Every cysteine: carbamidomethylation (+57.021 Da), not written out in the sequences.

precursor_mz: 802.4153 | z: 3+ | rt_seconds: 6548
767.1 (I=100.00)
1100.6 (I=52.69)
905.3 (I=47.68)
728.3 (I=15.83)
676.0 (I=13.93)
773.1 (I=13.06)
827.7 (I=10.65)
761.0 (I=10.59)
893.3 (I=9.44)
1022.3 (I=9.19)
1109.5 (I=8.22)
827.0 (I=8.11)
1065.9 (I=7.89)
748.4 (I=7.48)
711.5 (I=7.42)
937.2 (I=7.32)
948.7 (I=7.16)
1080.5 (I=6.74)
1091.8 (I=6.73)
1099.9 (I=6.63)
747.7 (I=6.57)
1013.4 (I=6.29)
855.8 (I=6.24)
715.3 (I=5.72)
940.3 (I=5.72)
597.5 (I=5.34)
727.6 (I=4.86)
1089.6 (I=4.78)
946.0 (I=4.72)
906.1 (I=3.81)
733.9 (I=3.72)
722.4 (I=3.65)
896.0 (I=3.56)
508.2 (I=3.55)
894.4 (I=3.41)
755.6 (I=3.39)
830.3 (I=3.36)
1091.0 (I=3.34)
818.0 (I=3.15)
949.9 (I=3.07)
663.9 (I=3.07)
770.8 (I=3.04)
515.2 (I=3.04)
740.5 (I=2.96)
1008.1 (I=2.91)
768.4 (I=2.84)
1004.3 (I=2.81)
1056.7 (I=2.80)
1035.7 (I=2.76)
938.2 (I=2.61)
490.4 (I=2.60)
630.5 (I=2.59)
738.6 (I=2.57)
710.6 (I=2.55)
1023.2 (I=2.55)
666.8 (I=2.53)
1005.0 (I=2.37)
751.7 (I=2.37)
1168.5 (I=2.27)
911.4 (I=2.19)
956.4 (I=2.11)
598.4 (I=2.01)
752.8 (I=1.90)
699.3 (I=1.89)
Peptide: DLGNDPSSAVVIGIRGTGVSFSSVA, 0.99
Mods: none
Explained intensity: 20%
Cleavages seen: 10 of 24
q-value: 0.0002
Protein's organism: Schizosaccharomyces pombe
Precursor neutral mass: 2404.224 Da
Order taken from the database: D1-D5, P6-S7, S8-V10, G13-R15, G16-T17, G18-V19, S20-F21, V24-A25
Fragment annotation:
ion	m/z
b5+	515.2
y14++	676.0
b7+	699.3
b17++	827.0
b19++	905.3
y10+	911.4
y20++	946.0
b10+	956.4
b21++	1022.3
b23++	1109.5
b12+	1168.5

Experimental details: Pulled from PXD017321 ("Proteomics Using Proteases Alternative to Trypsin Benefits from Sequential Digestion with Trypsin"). Sample: Schizosaccharomyces pombe OY26. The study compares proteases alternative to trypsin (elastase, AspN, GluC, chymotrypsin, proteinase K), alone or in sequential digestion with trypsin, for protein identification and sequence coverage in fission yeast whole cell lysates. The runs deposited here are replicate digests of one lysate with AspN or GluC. Experimental condition: strain: oy26; material: whole cell lysate; extract: in-gel digest with AspN. Proteins were cut into peptides with Asp-N. Setup: LTQ Orbitrap Elite, CID. Low-resolution MS/MS; allow 0.5 m/z on fragment masses.